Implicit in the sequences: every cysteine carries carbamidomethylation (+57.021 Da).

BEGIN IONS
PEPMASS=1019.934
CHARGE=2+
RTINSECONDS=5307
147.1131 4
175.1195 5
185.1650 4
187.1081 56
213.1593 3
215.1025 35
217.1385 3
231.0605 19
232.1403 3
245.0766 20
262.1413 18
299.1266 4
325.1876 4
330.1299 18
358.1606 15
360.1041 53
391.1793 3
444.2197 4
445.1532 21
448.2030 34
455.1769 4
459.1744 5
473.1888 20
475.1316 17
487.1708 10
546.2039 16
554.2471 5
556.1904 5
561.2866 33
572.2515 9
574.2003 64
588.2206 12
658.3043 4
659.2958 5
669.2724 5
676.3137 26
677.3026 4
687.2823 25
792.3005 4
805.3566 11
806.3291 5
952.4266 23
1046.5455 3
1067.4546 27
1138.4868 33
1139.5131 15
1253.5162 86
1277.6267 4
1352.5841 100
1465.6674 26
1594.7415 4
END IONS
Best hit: DVDDEIVDADFEDLGEDK (0.99)
Modified residues: none
Molecular formula: C85H127N19O39
Calculated mass: 2037.8539 Da
Bond coverage: 16 of 17
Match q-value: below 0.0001
Source protein: Chaperone protein DnaK (dnaK, A1B4E9)
Neutral mass: 2037.853 Da
Fragment matches:
m/z 1352.5841: y(12)
m/z 1253.5162: y(11)
m/z 574.2003: b(5)
m/z 187.1081: a(2)
m/z 360.1041: int DDE
m/z 215.1025: b(2)
m/z 448.2030: y(4)
m/z 1138.4868: y(10)
m/z 561.2866: y(5)
m/z 1067.4546: y(9)
m/z 676.3137: y(6)
m/z 1465.6674: y(13)
m/z 687.2823: b(6)
m/z 952.4266: y(8)
m/z 445.1532: b(4)
m/z 245.0766: int DE
m/z 473.1888: int DDEI
m/z 231.0605: int DD
m/z 330.1299: b(3)
m/z 262.1413: y(2)
m/z 546.2039: a(5)
m/z 358.1606: int DEI
m/z 805.3566: y(7)
m/z 459.1744: int VDDE
m/z 556.1904: b(5)-H2O
m/z 669.2724: b(6)-H2O
m/z 659.2958: y(6)-NH3
m/z 658.3043: y(6)-H2O
m/z 147.1131: y(1)
m/z 185.1650: int IV-CO
m/z 213.1593: int IV
m/z 391.1793: y(3)

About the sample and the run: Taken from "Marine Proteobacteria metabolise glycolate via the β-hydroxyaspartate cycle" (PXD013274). Species of origin: Paracoccus denitrificans PD1222. Conditions of this sample: strain: PD1222; material: cells; time: mid-exponential phase; extract: SDS lysate, tryptic peptides (SP3). Enzymatic digestion was performed using trypsin. The experiment used Q Exactive as its mass spectrometer.